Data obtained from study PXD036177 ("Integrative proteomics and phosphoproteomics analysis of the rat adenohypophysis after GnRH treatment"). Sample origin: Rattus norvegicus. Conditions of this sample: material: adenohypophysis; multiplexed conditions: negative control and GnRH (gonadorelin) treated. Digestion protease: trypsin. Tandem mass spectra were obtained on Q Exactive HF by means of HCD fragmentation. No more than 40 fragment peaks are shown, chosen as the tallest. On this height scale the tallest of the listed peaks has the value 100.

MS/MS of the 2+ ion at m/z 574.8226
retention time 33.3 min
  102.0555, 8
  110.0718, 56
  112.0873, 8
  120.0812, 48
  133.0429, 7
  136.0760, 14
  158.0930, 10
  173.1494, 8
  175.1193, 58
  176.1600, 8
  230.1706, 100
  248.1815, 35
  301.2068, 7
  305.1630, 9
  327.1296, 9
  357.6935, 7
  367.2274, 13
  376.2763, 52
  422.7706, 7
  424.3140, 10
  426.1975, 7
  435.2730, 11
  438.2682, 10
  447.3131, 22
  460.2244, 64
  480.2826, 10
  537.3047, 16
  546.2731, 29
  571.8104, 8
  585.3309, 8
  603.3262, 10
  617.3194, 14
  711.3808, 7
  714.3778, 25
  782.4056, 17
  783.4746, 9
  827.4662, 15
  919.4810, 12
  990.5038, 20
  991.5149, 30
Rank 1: [TMT6plex]-HAFEIFR
Estimated confidence: 90%
Lower-ranked matches: none close
Modified residues: a TMT 6/10/11-plex tag on the N-terminus
Chemical formula: C52[13C]4H82N13[15N]O12
Protein's organism: Rattus norvegicus
Observed mass: 1147.631 Da
Residues whose order the peaks leave open: none
Peak assignments:
  175.1193 y1 +R
  435.2730 y3 +IF
  711.3808 y5 +FE
  782.4056 y6 +A
  367.2274 b1 +[TMT6plex]-H
  438.2682 b2 +A
  585.3309 b3 +F
  714.3778 b4 +E
  357.6935 b4++
  827.4662 b5 +I
  158.0930 y1-NH3
  305.1630 y2-NH3
  102.0555 imm. E
  110.0718 imm. H
  112.0873 imm. R-NH3
  120.0812 imm. F
  230.1706 cleaved tag